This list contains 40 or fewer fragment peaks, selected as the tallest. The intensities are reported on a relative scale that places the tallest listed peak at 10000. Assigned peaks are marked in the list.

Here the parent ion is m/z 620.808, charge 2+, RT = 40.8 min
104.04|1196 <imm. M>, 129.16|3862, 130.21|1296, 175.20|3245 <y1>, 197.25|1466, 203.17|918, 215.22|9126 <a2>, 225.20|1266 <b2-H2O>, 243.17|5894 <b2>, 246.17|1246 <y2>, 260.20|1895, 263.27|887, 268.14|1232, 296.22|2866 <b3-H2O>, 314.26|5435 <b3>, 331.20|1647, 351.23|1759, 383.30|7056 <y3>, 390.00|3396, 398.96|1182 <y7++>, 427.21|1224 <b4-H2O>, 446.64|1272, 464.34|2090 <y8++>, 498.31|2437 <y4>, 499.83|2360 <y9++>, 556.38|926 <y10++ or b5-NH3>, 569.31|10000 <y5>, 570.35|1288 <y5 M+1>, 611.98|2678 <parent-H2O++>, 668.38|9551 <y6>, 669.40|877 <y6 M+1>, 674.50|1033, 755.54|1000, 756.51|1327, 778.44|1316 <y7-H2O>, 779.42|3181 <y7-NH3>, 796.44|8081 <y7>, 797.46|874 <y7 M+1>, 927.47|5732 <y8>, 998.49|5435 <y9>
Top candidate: ELAMQVADHAR - 99%
Modifications: none | Matched intensity: 81% | Bonds covered: 9 of 10 | Stretches of unproven order: E1-L2

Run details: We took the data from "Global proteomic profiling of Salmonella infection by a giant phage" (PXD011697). Sample details: organism: Salmonella enterica serovar Typhimurium; material: cells; medium: M9CA medium with glucose. Protein cleavage by trypsin. For these measurements the instrument was Orbitrap Fusion Lumos. Fragment tolerance: 0.5 m/z.